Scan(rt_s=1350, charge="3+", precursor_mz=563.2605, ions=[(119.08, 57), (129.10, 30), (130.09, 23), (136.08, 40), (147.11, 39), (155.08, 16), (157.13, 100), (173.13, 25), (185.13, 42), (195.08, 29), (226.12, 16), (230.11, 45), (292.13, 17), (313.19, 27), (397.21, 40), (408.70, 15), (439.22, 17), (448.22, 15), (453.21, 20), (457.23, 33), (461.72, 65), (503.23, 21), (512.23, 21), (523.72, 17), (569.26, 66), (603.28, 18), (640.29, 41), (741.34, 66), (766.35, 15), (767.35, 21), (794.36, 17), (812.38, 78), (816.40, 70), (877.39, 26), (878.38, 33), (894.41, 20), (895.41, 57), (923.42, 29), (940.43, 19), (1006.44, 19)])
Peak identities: 816.40 -> y9, 408.70 -> y9(2+), 457.23 -> y10(2+) +P, 292.13 -> b2 +YQ, 448.22 -> y10-H2O(2+), 136.08 -> immonium Y
Sequences that fit:
* YQEAEPGPPGGSGSAQR: 60%
Precursor neutral mass: 1686.760 Da

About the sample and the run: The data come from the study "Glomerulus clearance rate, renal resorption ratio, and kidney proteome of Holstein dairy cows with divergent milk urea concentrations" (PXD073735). The specimen is from Bos taurus. The sample: strain: German Holstein; material: kidney cortex and medulla; medium: total mixed ration, 15% crude protein. Digestion protease: trypsin. MS instrument: Q Exactive HF.